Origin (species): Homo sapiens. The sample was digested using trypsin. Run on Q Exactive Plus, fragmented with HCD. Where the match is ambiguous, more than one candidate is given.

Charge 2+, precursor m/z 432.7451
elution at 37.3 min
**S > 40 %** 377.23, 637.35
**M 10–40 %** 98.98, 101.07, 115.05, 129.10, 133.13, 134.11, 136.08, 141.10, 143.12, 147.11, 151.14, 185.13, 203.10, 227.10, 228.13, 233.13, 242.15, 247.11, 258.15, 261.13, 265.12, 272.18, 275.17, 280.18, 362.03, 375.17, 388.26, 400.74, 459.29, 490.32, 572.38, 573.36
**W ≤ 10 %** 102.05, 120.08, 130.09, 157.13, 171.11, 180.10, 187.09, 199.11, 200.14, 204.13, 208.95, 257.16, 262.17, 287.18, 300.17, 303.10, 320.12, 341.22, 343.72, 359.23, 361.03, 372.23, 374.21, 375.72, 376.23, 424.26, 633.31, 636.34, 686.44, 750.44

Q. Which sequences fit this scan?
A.
1. GGIM[+15.9949]LPEK[+4.0251] (prob. 0.99)

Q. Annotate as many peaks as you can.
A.
  102.05 imm E
  115.05 b2
  133.13 y1-H2O
  134.11 y1-NH3
  151.14 y1
  200.14 a3
  228.13 b3
  262.17 y2-H2O
  280.18 y2
  343.72 y6-CH4SO²⁺
  359.23 y3-H2O
  374.21 internal IM[+15.9949]L
  375.17 b4
  375.72 y6²⁺
  377.23 y3
  400.74 parent-CH4SO²⁺
  424.26 b5-CH4SO
  490.32 y4
  573.36 y5-CH4SO
  637.35 y5
  686.44 y6-CH4SO
  750.44 y6

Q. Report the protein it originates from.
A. 10 kDa heat shock protein, mitochondrial (HSPE1, P61604), residues 29 to 36.

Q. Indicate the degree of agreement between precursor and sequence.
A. Compared with the calculated m/z (432.7435), the error amounts to +3.7 ppm.